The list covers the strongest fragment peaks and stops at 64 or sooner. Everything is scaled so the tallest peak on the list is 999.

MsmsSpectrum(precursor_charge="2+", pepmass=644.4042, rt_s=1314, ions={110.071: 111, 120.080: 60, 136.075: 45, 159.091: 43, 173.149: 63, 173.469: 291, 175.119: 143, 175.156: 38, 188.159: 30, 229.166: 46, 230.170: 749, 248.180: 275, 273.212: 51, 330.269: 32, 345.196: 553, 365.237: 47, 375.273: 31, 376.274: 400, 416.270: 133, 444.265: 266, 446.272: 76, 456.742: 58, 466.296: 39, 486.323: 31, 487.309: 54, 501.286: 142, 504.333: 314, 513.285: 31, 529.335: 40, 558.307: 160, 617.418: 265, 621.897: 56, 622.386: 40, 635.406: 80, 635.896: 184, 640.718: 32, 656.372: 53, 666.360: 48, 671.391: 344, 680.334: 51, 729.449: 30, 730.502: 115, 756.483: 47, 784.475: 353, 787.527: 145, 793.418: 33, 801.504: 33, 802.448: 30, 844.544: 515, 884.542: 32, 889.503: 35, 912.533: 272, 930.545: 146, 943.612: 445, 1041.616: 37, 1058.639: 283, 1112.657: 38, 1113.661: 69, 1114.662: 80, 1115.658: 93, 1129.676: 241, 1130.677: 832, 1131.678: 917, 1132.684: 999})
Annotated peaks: 230.170 (whole tag) | 345.196 (b1) | 376.274 (y1) | 416.270 (a2) | 444.265 (b2) | 486.323 (y2-H2O) | 487.309 (y2-NH3) | 501.286 (b3) | 504.333 (y2) | 558.307 (b4) | 617.418 (y3) | 635.896 (prec-NH3++) | 671.391 (b5) | 730.502 (y4) | 756.483 (a6) | 784.475 (b6) | 787.527 (y5) | 844.544 (y6) | 884.542 (a7) | 912.533 (b7) | 943.612 (y7)
Peptide: [TMT6plex]-DVGGLLQK[TMT6plex], probability 99%
Mods: a TMT 6/10/11-plex tag on the N-terminus and a TMT 6/10/11-plex tag on K8
Precursor mass error: -2.0 ppm
Cleavages seen: 7 of 7
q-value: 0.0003
From protein: Methyltransferase type 11 domain-containing protein (CTHT_0005530, G0RY59)
Protein's organism: Chaetomium thermophilum
Measured neutral mass: 1286.794 Da
Order not shown by the fragments: none

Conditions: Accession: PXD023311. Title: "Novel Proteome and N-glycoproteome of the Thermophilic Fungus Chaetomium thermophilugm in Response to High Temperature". The analysed material came from Thermochaetoides thermophila. Conditions of this sample: strain: CGMCC 3.17990; material: mycelium; medium: CCM medium; time: 3 days growth; temperature: 30, 50 and 55 °C mixed in one TMT set; fraction: 13. The digestion used trypsin. Fragmentation by HCD; spectra measured on Q Exactive Plus.